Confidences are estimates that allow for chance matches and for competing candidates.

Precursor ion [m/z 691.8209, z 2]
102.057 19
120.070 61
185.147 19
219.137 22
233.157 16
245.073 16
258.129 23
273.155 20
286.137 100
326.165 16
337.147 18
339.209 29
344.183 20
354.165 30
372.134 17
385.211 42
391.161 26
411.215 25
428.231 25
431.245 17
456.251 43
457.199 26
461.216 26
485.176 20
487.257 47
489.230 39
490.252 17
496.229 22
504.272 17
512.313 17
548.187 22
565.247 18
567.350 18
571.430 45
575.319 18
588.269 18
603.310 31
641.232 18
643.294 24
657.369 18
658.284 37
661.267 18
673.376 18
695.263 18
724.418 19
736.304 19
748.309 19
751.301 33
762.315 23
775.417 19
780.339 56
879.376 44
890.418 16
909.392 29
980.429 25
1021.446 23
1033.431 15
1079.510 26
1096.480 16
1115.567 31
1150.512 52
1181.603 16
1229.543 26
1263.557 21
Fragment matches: 120.070 is y1, 233.157 is y2, 780.339 is y7, 286.137 is b3, 385.211 is b4, 456.251 is b5, 603.310 is b6, 1021.446 is b10, 1150.512 is b11, 1263.557 is b12, 102.057 is y1-H2O, 344.183 is y3-H2O, 588.269 is y5-H2O, 762.315 is y7-H2O, 909.392 is y8-H2O, 980.429 is y9-H2O, 1079.510 is y10-H2O, 575.319 is a6
Match: GDLVAFSSDEELT [0.99]
Mods: none; Error: +1.7 ppm; Taxon: Homo sapiens; Measured neutral mass: 1381.627 Da

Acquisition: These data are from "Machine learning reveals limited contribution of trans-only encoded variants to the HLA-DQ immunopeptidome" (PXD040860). Organism of origin: Homo sapiens. Conditions of this sample: run type: fraction series; strain: IHW09063; material: HLA-homozygous B lymphoblastoid cells; medium: RPMI with 15% fetal bovine serum and sodium pyruvate; extract: HLA-DQ-bound peptides (SPVL3 antibody affinity eluate); fraction: RP-HPLC fraction 22. Take into account that no protease digestion was applied to these peptides. Note that the instrument was TripleTOF 5600.